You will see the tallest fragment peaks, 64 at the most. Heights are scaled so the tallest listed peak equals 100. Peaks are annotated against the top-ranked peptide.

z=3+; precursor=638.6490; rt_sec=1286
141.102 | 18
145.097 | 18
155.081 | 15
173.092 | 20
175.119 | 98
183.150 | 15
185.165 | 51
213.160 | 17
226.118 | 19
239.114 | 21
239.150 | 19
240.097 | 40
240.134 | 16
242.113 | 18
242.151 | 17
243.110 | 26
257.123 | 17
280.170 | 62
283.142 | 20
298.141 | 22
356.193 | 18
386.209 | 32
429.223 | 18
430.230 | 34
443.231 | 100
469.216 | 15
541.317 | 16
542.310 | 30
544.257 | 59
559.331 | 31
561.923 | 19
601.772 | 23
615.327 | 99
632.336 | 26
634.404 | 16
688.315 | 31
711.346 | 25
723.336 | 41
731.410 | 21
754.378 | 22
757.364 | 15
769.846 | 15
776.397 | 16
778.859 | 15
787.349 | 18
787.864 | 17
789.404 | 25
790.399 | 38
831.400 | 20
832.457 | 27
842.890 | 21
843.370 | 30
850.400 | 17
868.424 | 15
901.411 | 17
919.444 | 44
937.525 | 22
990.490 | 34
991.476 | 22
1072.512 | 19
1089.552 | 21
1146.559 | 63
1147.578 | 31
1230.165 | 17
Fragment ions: y1 +R at 175.119 | y4 +IRD at 559.331 | y4++ at 280.170 | y6++ +PD at 386.209 | y7++ +N at 443.231 | y9++ +SD at 544.257 | y10++ +D at 601.772 | y13++ +ATA at 723.336 | b2 +VL at 213.160 | y3-NH3 at 429.223 | y4-H2O at 541.317 | y4-NH3 at 542.310 | y6-NH3 at 754.378 | y7-NH3 at 868.424 | y14-NH3++ at 778.859 | y15-NH3++ at 842.890 | a2 at 185.165
Candidate peptides:
1. VLQQATADSDNPDIRDR (prob. 0.99)
Chemical formula: C77H128N26O31
Error: +0.7 ppm
Intensity explained: 36%
Backbone bonds with an ion: 8 of 16
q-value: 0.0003
Taxon: Madurella mycetomatis
Precursor neutral mass: 1912.925 Da

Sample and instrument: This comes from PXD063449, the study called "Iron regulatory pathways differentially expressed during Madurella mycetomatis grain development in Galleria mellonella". Source species: Madurella mycetomatis. Madurella mycetomatis grain formation was studied in a Galleria mellonella larval infection model by transcriptomics. Proteolytic enzyme: trypsin. Fragment spectra were generated by HCD and measured on Q Exactive.